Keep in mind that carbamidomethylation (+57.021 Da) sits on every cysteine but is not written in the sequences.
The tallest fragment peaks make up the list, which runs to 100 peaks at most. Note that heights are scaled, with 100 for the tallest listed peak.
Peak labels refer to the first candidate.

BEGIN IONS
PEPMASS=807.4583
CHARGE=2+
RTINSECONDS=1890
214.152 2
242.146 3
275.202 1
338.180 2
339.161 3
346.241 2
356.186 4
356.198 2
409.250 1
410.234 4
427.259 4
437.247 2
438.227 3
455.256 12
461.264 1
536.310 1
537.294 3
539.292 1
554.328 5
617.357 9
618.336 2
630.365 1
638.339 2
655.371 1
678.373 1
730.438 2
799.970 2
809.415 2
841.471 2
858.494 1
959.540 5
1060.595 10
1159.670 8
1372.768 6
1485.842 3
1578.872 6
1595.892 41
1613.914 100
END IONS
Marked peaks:
y2 +KK 275.20
y3 +A 346.24
y4 +D 461.26
y6 +GV 617.36
y7 +L 730.44
y8 +Q 858.49
y9 +T 959.54
y10 +T 1060.60
y11 +V 1159.67
y13 +NV 1372.77
y14 +L 1485.84
b2 +QL 242.15
b3 +N 356.19
b4 +V 455.26
b5 +V 554.33
b6 +T 655.37
y8-NH3 841.47
y13-NH3++ 678.37
b3-H2O 338.18
b3-NH3 339.16
b4-H2O 437.25
b4-NH3 438.23
b5-H2O 536.31
b5-NH3 537.29
b6-NH3 638.34
a2 214.15
a4 427.26
precursor 1613.91
Matches:
  QLNVVTTQLGVDAKK 99%
Elemental formula: C70H124N20O23; Precursor error: -7.9 ppm; Backbone bonds with an ion: 12 of 14; Order taken from the database: G10-V11

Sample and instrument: Protease for the digest: trypsin.